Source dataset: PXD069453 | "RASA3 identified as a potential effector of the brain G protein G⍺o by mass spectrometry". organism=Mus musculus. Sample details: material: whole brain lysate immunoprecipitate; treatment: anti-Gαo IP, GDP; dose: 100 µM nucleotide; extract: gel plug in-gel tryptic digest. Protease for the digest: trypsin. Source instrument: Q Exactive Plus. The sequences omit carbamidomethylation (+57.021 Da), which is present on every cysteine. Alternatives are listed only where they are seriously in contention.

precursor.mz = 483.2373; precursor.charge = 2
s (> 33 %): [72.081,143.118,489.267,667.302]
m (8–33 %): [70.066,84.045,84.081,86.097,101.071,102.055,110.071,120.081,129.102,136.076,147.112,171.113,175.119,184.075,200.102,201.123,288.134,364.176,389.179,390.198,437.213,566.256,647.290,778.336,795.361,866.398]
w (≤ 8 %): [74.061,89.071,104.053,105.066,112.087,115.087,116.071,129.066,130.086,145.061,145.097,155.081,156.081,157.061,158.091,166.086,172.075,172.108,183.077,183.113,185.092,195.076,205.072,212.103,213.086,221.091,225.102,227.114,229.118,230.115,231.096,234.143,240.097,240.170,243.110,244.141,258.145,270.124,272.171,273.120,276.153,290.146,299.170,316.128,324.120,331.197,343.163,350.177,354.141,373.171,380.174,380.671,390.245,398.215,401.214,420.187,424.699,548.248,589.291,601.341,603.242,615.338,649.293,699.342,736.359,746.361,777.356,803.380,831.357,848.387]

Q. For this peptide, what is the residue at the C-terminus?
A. Arginine [R].

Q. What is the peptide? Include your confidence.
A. VAQTEFDR
Reliability: confident, 99%
Other candidates: none

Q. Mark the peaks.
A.
- imm. V, 72.081
- y5, 667.302
- a2, 143.118
- imm. Q, 101.071
- y1, 175.119
- b2, 171.113
- y6, 795.361
- y3, 437.213
- imm. E, 102.055
- imm. E-H2O, 84.045
- y7, 866.398
- y6-H2O++, 389.179
- y4, 566.256
- y6-NH3, 778.336
- imm. F, 120.081
- internal AQ, 200.102
- y2, 290.146
- y6-H2O, 777.356
- internal QT-H2O, 212.103
- internal TE-H2O, 213.086
- y1-NH3, 158.091
- b3, 299.170
- internal AQ-CO, 172.108
- imm. T, 74.061
- y4-H2O, 548.248
- internal QT, 230.115
- imm. R-NH3, 112.087
- y2-NH3, 273.120
- y7-H2O++, 424.699
- y3-NH3, 420.187
- internal TE, 231.096
- y5-H2O, 649.293
- y7-H2O, 848.387